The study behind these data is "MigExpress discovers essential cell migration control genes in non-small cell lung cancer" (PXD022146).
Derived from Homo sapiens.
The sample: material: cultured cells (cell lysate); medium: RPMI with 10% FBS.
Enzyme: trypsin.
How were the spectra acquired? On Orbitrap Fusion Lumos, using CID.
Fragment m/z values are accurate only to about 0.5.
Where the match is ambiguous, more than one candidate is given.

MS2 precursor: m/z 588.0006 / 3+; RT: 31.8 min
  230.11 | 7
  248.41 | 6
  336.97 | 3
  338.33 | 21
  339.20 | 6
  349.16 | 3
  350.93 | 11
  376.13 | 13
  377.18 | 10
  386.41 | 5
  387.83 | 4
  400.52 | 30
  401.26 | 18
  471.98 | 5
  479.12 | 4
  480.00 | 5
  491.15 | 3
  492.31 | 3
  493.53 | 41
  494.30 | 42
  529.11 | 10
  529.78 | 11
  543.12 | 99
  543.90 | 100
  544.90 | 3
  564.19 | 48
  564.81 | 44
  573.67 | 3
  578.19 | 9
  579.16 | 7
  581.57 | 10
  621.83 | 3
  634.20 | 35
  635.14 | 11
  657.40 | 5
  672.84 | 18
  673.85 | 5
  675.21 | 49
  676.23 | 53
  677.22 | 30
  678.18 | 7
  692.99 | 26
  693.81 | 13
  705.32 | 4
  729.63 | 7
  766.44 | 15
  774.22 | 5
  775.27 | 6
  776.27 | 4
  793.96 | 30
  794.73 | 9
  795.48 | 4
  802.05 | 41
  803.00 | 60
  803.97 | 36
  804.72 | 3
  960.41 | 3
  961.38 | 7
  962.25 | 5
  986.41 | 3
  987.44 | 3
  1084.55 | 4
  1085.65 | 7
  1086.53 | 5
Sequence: [TMT6plex]-FWITPDPYHK[TMT6plex] (confidence 30%); or none of these (confidence 70%)
Measured neutral mass: 1760.980 Da
Marked peaks:
ion	m/z
y1 +K[TMT6plex]	376.13
y6²⁺	493.53
y8³⁺ +IT	400.52
a1	349.16
y7²⁺ or b7²⁺	543.90
y3 or b3	676.23